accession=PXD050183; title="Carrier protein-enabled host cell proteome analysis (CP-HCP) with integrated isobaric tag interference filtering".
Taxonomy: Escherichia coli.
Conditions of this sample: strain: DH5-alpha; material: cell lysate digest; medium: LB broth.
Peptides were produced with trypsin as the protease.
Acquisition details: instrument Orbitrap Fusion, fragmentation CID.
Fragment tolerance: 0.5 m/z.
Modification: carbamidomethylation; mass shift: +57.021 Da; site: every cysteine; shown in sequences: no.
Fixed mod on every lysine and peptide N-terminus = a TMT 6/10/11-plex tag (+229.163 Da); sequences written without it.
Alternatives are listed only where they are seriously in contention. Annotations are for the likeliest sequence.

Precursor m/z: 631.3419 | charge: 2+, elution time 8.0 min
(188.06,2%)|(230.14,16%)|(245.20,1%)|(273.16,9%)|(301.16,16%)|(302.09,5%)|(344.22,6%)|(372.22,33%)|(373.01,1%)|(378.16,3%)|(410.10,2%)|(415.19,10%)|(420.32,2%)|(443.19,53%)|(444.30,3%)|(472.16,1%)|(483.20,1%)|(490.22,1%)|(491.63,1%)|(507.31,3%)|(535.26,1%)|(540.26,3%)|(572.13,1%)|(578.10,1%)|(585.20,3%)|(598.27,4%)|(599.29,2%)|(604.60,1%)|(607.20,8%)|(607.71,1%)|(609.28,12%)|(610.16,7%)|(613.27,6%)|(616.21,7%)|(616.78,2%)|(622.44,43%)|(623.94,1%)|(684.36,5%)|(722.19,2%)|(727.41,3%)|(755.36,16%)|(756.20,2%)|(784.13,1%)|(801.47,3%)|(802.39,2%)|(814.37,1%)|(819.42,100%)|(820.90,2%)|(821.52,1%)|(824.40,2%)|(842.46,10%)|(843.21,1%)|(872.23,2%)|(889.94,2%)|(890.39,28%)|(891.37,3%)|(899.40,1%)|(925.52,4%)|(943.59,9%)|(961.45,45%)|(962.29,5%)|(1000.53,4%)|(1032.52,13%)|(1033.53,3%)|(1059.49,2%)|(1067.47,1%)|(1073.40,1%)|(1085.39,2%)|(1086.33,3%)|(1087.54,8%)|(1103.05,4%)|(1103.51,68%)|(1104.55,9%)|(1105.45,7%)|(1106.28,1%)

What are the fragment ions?
273.16 [a1], 301.16 [b1], 344.22 [a2], 372.22 [b2], 410.10 [y9²⁺], 415.19 [a3], 420.32 [y4], 443.19 [b3], 444.30 [b3+i], 507.31 [y5], 540.26 [b4], 609.28 [b5-H2O], 622.44 [precursor-H2O²⁺], 684.36 [b6], 722.19 [y8], 727.41 [a7], 755.36 [b7], 756.20 [b7+i], 801.47 [y9-H2O], 819.42 [y9], 842.46 [b8], 890.39 [y10], 891.37 [y10+i], 925.52 [b9-H2O], 943.59 [b9], 961.45 [y11], 962.29 [y11+i], 1000.53 [b10], 1087.54 [b11]

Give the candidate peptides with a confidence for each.
AAAPSGASTGSR
Probability: 99%
Other candidates: nothing close

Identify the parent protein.
Enolase (eno, P0A6Q1), residues 35 to 46.

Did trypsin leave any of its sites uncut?
No.